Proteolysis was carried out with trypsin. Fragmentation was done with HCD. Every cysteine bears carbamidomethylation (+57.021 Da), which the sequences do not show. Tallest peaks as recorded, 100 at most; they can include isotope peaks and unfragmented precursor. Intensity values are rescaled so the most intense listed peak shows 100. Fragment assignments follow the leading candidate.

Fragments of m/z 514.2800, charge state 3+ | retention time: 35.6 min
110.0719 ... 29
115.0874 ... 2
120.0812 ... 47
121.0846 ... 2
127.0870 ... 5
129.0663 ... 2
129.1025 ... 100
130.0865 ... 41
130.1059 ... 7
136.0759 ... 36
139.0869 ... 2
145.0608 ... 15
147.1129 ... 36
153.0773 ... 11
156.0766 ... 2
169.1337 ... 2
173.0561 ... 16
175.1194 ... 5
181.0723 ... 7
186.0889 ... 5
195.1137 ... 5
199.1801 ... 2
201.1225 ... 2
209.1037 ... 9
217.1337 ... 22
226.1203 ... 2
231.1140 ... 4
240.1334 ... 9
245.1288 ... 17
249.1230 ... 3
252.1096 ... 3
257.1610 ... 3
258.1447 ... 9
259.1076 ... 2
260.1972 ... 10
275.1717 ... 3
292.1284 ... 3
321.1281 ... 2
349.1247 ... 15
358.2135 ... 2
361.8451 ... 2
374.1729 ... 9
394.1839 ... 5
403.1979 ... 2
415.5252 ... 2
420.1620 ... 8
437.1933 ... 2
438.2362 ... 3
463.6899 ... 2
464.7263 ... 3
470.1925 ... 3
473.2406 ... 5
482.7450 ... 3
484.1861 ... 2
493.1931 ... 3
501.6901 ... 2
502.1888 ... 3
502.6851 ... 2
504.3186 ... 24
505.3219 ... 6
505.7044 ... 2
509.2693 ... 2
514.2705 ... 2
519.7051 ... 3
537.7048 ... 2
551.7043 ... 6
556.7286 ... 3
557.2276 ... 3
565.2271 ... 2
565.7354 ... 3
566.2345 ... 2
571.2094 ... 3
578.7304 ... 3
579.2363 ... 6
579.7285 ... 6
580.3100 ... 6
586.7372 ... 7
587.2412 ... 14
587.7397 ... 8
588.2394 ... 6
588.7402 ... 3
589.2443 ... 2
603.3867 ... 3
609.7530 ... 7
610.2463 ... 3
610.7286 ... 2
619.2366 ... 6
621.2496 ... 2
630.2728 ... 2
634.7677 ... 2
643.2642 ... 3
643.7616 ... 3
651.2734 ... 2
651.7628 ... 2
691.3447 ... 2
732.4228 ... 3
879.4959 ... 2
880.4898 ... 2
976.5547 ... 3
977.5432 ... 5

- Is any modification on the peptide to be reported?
  Yes. To report: carbamylation on the N-terminus.

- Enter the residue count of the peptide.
  Length: 13 residues.

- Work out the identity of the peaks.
  147.1129 -> y1, 260.1972 -> y2, 504.3186 -> y4, 603.3867 -> y5, 732.4228 -> y6, 879.4959 -> y7, 976.5547 -> y8, 181.0723 -> b1, 252.1096 -> b2, 437.1933 -> b4, 129.1025 -> y1-H2O, 130.0865 -> y1-NH3, 349.1247 -> b3-NH3, 420.1620 -> b4-NH3, 153.0773 -> a1, 358.2135 -> internal-PFL, 374.1729 -> internal-PFE, 473.2406 -> internal-PFEV, 110.0719 -> Imm-H, 120.0812 -> Imm-F, 121.0846 -> Imm-F iso1, 130.1059 -> y1-H2O iso1, 505.3219 -> y4 iso1

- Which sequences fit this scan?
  {"(+43.01)-HANAKPFEVPFLK": "very high"}

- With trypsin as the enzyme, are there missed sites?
  Missed cleavages: none.

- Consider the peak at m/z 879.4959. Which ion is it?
  For m/z 879.4959, the assignment is y7: the last 7 residues (FEVPFLK), charge 1+.